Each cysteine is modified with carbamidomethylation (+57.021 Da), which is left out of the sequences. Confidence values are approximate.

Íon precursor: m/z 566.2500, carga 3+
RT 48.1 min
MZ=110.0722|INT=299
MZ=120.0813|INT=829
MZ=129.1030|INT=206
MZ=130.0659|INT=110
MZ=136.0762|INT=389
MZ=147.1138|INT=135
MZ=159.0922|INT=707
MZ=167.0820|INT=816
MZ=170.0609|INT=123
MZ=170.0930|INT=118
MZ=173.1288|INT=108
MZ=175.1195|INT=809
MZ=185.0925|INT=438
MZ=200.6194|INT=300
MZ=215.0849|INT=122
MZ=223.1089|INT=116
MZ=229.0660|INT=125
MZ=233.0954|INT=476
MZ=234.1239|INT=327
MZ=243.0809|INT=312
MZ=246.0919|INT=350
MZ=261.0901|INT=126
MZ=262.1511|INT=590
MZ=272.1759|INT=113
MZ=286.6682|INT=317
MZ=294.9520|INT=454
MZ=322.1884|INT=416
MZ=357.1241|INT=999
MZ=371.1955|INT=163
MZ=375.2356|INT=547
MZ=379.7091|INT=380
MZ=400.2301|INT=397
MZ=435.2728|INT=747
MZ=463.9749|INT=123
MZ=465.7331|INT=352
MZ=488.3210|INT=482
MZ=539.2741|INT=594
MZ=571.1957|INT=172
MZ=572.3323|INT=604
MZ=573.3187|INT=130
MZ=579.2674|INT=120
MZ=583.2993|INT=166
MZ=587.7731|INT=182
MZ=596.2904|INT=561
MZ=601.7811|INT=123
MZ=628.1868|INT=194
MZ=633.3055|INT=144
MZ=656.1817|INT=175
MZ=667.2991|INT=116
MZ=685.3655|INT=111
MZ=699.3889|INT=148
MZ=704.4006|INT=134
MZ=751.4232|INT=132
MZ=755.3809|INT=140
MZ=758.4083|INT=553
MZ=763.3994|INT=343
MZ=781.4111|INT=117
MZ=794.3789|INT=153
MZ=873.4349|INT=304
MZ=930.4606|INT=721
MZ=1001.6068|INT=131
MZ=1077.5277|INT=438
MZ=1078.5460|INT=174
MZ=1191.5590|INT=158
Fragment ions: 175.1195: y1 +R, 322.1884: y2 +F, 435.2728: y3 +L, 572.3323: y4 +H, 286.6682: y4^2+, 758.4083: y5 +W, 379.7091: y5^2+, 873.4349: y6 +D, 930.4606: y7 +G, 465.7331: y7^2+, 1077.5277: y8 +F, 539.2741: y8^2+, 1191.5590: y9 +N, 596.2904: y9^2+, 261.0901: b2 +EM, 371.1955: y5-17^2+, 587.7731: y9-17^2+, 243.0809: b2-18, 357.1241: b3-18, 233.0954: a2, 246.0919: int MN, 110.0722: imm H, 120.0813: imm F, 159.0922: imm W
Peptide matches: {"EMNMNFGDWHLFR": "firm"}
Modified residues: none
Molecular formula: C76H105N21O20S2
Calculated monoisotopic mass: 1695.7286 Da
Precursor mass error: -0.3 ppm
Share of listed intensity explained: 56%
Taxon: Homo sapiens
Observed mass: 1695.728 Da
Order not fixed by the main ion series: E1-M2, N3-M4

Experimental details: Organism: Homo sapiens. The peptides result from digestion with trypsin. Fragmentation was done with HCD.